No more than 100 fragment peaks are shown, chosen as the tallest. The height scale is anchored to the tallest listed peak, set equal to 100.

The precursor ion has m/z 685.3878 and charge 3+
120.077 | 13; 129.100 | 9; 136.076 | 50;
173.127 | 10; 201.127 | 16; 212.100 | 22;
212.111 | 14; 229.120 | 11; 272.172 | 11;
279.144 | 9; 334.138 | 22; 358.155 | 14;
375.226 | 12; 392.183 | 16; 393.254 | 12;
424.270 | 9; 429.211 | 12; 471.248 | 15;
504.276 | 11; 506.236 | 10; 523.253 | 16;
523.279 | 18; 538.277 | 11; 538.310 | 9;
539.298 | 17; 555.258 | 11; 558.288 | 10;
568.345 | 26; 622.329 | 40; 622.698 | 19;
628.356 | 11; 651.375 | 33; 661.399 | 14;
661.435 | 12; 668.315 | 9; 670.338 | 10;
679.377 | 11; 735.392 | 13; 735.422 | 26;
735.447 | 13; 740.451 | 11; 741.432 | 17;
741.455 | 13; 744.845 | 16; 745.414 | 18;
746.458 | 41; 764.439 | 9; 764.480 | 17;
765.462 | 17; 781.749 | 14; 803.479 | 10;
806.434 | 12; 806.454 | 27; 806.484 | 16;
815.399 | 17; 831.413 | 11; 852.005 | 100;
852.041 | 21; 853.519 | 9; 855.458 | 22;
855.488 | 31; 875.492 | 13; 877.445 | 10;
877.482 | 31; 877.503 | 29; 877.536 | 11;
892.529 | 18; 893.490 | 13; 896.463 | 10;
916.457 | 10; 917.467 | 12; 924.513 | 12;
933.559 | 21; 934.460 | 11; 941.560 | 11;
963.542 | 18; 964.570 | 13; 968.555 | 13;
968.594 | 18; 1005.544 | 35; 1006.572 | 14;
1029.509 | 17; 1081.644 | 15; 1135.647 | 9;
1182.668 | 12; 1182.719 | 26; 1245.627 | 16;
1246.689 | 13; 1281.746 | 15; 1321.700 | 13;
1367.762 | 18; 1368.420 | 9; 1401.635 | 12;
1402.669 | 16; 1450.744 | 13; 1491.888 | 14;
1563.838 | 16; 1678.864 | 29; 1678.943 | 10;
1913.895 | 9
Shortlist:
1. TSYPNPLVTLIGHYIIPR (99%)
Modified residues: none
Calculated mass: 2053.1360 Da
Precursor error: +2.7 ppm
Share of listed intensity explained: 24%
Backbone bonds with an ion: 11 of 17
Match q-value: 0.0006
Stretches of unproven order: T1-S2, P6-L7, G12-H13, Y14-I16, P17-R18
Labelled peaks: Imm-Y = 136.076; y2 = 272.172; b3-18 = 334.138; y16^3 = 622.698; y5 = 661.399; p-18^3 = 679.377; y13^2 = 746.458; y14^2 = 803.479; y15^2 = 852.005; y7 = 855.488; y16-18^2 = 924.513; y8 = 968.555; y9 = 1081.644; y10 = 1182.719; y11 = 1281.746; y13 = 1491.888

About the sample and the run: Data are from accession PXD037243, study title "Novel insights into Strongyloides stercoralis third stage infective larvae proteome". The sample is from Strongyloides stercoralis. Sample conditions: material: infective third-stage larvae (iL3); time: 3 days agar plate culture; extract: RapiGest SF in TEAB lysate, tryptic digest. Proteolysis: trypsin. What were the spectra measured on? TripleTOF 5600.